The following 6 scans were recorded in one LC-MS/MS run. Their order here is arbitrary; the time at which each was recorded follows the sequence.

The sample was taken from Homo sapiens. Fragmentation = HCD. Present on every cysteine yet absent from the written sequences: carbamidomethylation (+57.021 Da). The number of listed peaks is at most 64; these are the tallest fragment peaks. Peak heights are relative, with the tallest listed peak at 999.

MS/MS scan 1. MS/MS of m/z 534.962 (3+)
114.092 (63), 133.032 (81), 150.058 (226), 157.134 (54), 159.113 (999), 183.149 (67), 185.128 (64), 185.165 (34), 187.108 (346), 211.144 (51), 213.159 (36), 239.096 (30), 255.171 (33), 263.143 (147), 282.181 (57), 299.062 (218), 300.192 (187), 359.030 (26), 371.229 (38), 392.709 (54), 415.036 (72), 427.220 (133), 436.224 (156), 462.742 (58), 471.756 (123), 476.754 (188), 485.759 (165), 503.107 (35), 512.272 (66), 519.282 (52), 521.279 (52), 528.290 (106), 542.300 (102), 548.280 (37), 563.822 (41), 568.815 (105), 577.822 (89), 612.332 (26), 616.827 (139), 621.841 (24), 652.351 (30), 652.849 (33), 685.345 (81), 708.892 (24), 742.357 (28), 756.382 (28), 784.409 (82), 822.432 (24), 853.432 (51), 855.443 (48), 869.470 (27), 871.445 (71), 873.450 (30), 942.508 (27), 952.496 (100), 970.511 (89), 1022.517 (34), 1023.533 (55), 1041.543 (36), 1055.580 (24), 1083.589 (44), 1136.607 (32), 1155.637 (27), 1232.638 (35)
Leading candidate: SVIAPLAEHHVSVLM, probability 99%
Fragment assignments: y1 (150.058); y2 (263.143); y7 (822.432); y9 (1022.517); y11 (1232.638); y11(2+) (616.827); y12(2+) (652.351); y13(2+) (708.892); b2 (187.108); b3 (300.192); b4 (371.229); b10 (1055.580); b10(2+) (528.290); b11(2+) (577.822); b3-H2O (282.181); b10-H2O(2+) (519.282); b11-H2O (1136.607); b11-H2O(2+) (568.815); b12-H2O(2+) (612.332); a2 (159.113); int. IA-CO (157.134); int. PL-CO (183.149); int. IA (185.128); int. VI-CO (185.165); int. PL (211.144); int. VI (213.159); int. PLAEH (548.280); int. PLAEHH (685.345); y12(2+) iso1 (652.849)
RT: 50.0 min

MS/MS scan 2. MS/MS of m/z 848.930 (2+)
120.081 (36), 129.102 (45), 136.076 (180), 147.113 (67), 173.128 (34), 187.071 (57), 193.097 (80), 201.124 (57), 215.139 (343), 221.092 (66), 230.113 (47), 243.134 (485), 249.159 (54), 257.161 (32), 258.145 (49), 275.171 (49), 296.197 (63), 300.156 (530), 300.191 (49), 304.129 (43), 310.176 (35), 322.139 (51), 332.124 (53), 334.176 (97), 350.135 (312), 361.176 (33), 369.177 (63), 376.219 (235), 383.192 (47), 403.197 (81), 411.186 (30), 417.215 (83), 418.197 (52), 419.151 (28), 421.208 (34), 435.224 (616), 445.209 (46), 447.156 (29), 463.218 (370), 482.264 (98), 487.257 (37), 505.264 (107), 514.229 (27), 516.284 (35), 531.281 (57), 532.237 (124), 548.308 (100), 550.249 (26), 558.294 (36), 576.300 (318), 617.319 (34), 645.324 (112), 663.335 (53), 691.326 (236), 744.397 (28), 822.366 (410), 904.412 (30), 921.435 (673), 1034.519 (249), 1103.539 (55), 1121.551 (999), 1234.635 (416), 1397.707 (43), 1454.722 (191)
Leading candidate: IEGYISIVMDAETQK, probability 99%
Fragment assignments: y1 (147.113); y2 (275.171); y3 (376.219); y4 (505.264); y6 (691.326); y7 (822.366); y8 (921.435); y9 (1034.519); y11 (1234.635); y12 (1397.707); y13 (1454.722); b2 (243.134); b3 (300.156); b4 (463.218); b5 (576.300); b6 (663.335); b10 (1121.551); y1-H2O (129.102); y2-H2O (257.161); y2-NH3 (258.145); y8-NH3 (904.412); b4-H2O (445.209); b5-H2O (558.294); b6-H2O (645.324); b10-H2O (1103.539); a2 (215.139); a4 (435.224); a5 (548.308); int. IS-CO (173.128); int. EG (187.071); int. GY-CO (193.097); int. IS (201.124); int. GY (221.092); int. TQ (230.113); int. SIV (300.191); int. EGY-H2O (332.124); int. GYI (334.176); int. EGY (350.135); int. GYIS (421.208); int. MDAE (447.156); immonium Y (136.076)
RT: 61.6 min

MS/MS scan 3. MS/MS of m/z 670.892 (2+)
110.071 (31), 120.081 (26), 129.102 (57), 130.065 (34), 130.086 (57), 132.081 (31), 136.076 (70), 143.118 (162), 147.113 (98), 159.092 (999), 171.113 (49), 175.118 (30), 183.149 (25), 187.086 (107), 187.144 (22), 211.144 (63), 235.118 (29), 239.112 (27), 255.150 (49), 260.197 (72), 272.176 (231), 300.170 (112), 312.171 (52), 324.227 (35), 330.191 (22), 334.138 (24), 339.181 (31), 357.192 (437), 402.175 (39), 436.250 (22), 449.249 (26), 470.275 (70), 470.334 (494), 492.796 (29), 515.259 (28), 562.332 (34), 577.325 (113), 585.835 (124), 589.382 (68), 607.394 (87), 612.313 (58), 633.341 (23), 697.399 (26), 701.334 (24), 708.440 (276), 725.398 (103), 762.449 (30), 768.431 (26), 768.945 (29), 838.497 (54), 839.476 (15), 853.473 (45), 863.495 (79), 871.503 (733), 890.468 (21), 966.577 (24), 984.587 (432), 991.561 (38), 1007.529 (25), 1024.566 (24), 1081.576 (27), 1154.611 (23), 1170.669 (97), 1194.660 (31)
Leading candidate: GLWLYTHPLIK, probability 99%
Fragment assignments: y1 (147.113); y2 (260.197); y4 (470.334); y5 (607.394); y6 (708.440); y7 (871.503); y7(2+) (436.250); y8 (984.587); y8(2+) (492.796); y9 (1170.669); y9(2+) (585.835); b2 (171.113); b3 (357.192); b4 (470.275); b5 (633.341); b9 (1081.576); b10 (1194.660); y1-H2O (129.102); y1-NH3 (130.086); y8-H2O (966.577); y9-NH3(2+) (577.325); b3-H2O (339.181); a2 (143.118); int. PL-CO (183.149); int. PL (211.144); int. HP (235.118); int. TH (239.112); int. LW-CO (272.176); int. LW (300.170); int. PLI (324.227); int. YTH (402.175); int. THPL (449.249); int. LYTH (515.259); immonium H (110.071); immonium Y (136.076); immonium W (159.092)
RT: 53.1 min

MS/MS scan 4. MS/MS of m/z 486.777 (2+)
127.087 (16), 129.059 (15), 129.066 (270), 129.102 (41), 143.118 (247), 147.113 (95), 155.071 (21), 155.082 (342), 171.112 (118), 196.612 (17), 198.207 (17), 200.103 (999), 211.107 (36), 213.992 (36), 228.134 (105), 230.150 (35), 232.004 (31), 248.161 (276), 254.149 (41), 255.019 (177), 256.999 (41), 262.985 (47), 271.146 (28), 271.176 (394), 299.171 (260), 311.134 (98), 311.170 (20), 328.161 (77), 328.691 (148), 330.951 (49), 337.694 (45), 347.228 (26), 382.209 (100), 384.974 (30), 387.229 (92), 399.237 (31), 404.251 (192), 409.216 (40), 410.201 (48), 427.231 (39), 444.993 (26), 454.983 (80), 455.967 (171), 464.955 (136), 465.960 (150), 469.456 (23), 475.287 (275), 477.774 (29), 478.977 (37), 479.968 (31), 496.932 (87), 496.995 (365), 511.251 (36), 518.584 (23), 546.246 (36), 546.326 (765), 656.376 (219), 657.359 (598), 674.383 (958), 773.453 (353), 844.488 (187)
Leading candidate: GAAVQAAGVTK, probability 99%
Fragment assignments: y1 (147.113); y2 (248.161); y3 (347.228); y4 (404.251); y5 (475.287); y6 (546.326); y7 (674.383); y7(2+) (337.694); y8 (773.453); y8(2+) (387.229); y9 (844.488); b2 (129.066); b3 (200.103); b4 (299.171); b5 (427.231); y1-H2O (129.102); y2-H2O (230.150); y7-H2O (656.376); y7-NH3 (657.359); y7-H2O(2+) (328.691); b5-H2O (409.216); b5-NH3 (410.201); a4 (271.176); a5 (399.237); precursor-H2O(2+) (477.774); int. AV-CO (143.118); int. AV (171.112); int. VQ (228.134); int. QAAG (328.161)
RT: 29.4 min

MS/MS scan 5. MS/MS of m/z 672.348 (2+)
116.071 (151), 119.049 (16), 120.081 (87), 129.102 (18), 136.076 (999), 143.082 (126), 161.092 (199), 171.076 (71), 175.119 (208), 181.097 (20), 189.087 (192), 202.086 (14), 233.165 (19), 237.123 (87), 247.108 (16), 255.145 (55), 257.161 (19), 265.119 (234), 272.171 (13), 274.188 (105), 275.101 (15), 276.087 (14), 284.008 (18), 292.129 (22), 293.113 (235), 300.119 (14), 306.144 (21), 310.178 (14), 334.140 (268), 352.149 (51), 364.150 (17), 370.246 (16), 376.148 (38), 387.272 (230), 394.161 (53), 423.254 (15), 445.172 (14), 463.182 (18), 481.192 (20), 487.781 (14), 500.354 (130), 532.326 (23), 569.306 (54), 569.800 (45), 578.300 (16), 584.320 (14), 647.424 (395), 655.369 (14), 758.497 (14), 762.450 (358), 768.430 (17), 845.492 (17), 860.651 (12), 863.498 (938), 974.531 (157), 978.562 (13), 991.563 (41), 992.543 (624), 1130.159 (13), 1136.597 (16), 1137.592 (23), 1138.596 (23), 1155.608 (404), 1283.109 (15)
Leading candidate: STYQ(deam)TDFILVR, probability 99%
Fragment assignments: y1 (175.119); y2 (274.188); y3 (387.272); y4 (500.354); y5 (647.424); y6 (762.450); y7 (863.498); y8 (992.543); y9 (1155.608); y9(2+) (578.300); b2 (189.087); b3 (352.149); b4 (481.192); y2-NH3 (257.161); y3-NH3 (370.246); y7-H2O (845.492); y8-H2O (974.531); y9-H2O (1137.592); y9-H2O(2+) (569.306); b2-H2O (171.076); b3-H2O (334.140); b4-H2O (463.182); a2 (161.092); int. TY-CO (237.123); int. TY-H2O (247.108); int. TY (265.119); int. YQ(deam) (293.113); int. TDF (364.150); int. TYQ(deam)-H2O (376.148); int. TYQ(deam) (394.161); immonium F (120.081); immonium Y (136.076); y9-H2O iso1 (1138.596)
RT: 51.7 min

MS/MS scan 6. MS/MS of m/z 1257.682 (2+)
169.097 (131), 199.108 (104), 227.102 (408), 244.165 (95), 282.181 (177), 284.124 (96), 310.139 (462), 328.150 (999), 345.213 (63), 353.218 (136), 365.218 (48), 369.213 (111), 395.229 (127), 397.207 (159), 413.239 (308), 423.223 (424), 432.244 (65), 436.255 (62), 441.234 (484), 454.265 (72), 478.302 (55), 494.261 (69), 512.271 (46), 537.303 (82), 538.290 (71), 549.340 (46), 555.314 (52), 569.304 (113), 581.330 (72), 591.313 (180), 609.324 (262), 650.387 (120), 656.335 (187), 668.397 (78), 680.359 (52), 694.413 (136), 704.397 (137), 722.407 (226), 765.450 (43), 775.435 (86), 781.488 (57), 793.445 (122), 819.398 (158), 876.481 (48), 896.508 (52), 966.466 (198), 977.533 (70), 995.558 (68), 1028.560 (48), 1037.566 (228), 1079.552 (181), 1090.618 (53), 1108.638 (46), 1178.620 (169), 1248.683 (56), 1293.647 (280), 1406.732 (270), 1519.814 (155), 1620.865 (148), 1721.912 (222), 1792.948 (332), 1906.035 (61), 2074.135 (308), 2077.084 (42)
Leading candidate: PETLPAIATTLIDVLFYSHSTPK, probability 99%
Fragment assignments: y2 (244.165); y3 (345.213); y4 (432.244); y5 (569.304); y6 (656.335); y7 (819.398); y8 (966.466); y9 (1079.552); y10 (1178.620); y11 (1293.647); y12 (1406.732); y13 (1519.814); y14 (1620.865); y15 (1721.912); y16 (1792.948); y17 (1906.035); y19 (2074.135); y19(2+) (1037.566); b2 (227.102); b3 (328.150); b4 (441.234); b5 (538.290); b6 (609.324); b7 (722.407); b8 (793.445); y19-H2O(2+) (1028.560); b3-H2O (310.139); b4-H2O (423.223); b6-H2O (591.313); b7-H2O (704.397); b8-H2O (775.435); b9-H2O (876.481); b10-H2O (977.533); b11-H2O (1090.618); a2 (199.108); a4 (413.239); a6 (581.330); a7 (694.413); a8 (765.450); precursor-H2O(2+) (1248.683); int. PA (169.097); int. LPA (282.181); int. PAIA (353.218); int. PAIAT (454.265); int. PAIATT (555.314)
RT: 62.2 min